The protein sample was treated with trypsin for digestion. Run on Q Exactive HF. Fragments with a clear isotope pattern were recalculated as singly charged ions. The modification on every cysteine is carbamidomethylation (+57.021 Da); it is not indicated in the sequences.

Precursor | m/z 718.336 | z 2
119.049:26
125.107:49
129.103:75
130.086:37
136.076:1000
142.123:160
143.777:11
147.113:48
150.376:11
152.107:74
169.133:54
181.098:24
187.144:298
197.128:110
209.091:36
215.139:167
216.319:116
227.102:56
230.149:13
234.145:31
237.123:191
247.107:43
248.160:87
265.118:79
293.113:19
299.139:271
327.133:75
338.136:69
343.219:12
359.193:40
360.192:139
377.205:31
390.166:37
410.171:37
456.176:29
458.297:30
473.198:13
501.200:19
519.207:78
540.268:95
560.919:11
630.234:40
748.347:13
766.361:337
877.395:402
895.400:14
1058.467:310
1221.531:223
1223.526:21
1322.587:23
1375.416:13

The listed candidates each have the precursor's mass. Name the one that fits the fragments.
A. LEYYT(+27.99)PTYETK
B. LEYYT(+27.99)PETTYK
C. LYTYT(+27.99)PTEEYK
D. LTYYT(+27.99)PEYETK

Option D, LTYYT(+27.99)PEYETK. Matched b and y ions: 5 for A, 2 for B, 5 for C and 10 for D.

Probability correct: 0.90
What each peak is: y1-H2O at 129.103, y1-NH3 at 130.086, imm. Y at 136.076, y1 at 147.113, a2 at 187.144, b2-H2O at 197.128, int(T(+27.99)P-H2O) at 209.091, b2 at 215.139, int(T(+27.99)P) at 227.102, y2-H2O at 230.149, int(TY-CO) at 237.123, int(TY-H2O) at 247.107, y2 at 248.160, int(TY) at 265.118, int(YT(+27.99)) at 293.113, int(YY-CO) at 299.139, int(YY) at 327.133, y3-H2O at 359.193, b3-H2O at 360.192, y3 at 377.205, int(YT(+27.99)P) at 390.166, int(YYT(+27.99)) at 456.176, int(YT(+27.99)PE) at 519.207, y4 at 540.268, y6-H2O at 748.347, y6 at 766.361, y7-H2O at 877.395, y7 at 895.400, y8 at 1058.467, y9 at 1221.531, y10 at 1322.587